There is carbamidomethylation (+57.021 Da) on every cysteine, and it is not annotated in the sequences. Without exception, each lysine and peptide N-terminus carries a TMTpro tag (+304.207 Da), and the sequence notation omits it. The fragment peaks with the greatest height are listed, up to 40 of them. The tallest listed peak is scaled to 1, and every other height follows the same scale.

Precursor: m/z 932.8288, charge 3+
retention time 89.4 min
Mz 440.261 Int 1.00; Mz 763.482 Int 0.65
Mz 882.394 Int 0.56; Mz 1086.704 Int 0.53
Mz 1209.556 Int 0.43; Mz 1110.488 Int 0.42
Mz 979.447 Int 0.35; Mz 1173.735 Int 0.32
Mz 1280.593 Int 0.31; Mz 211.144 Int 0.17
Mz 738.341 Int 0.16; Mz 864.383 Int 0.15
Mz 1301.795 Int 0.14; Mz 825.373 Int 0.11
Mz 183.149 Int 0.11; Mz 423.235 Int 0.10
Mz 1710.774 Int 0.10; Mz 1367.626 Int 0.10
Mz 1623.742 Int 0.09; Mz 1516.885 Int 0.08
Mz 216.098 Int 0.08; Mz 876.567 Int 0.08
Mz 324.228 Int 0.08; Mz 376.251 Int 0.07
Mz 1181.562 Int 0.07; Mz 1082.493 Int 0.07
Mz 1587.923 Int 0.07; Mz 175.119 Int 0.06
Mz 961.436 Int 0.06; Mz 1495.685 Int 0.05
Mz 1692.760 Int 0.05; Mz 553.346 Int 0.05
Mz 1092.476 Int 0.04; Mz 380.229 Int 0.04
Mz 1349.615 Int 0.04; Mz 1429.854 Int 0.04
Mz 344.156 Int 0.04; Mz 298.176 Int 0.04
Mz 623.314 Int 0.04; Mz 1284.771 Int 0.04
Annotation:
175.119: y1
183.149: int(PL-CO)
211.144: int(PL)
216.098: int(SQ)
298.176: int(SPL)
324.228: int(PLL)
344.156: int(SQQ)
376.251: b1
423.235: y4-NH3
440.261: y4
553.346: y5
623.314: b3
738.341: b4
763.482: y7
825.373: b5
864.383: b6-H2O
876.567: y8
882.394: b6
961.436: b7-H2O
979.447: b7
1082.493: a8
1086.704: y10
1092.476: b8-H2O
1110.488: b8
1173.735: y11
1181.562: a9
1209.556: b9
1280.593: b10
1284.771: y12-NH3
1301.795: y12
1349.615: b11-H2O
1367.626: b11
1429.854: y13
1495.685: b12
1516.885: y14
1587.923: y15
1623.742: b13
1692.760: b14-H2O
1710.774: b14
Top candidate: ASCDSGPMVASQQSPLLPLIPPAR, 0.99
Modifications: only the fixed ones; Calculated mass: 2795.4635 Da; Matched intensity: 99%; Bond coverage: 18 of 23; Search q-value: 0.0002; Precursor neutral mass: 2795.465 Da

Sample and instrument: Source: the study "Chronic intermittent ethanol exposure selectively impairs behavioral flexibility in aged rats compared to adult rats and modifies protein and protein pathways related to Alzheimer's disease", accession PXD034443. Taxon: Rattus norvegicus. Recorded for this sample: material: hippocampus; time: aged (70 weeks old at start); tmt mix: ethanol gavage and water gavage rats; fraction: 9. Digestion: trypsin. Mass spectrometer: Q Exactive HF.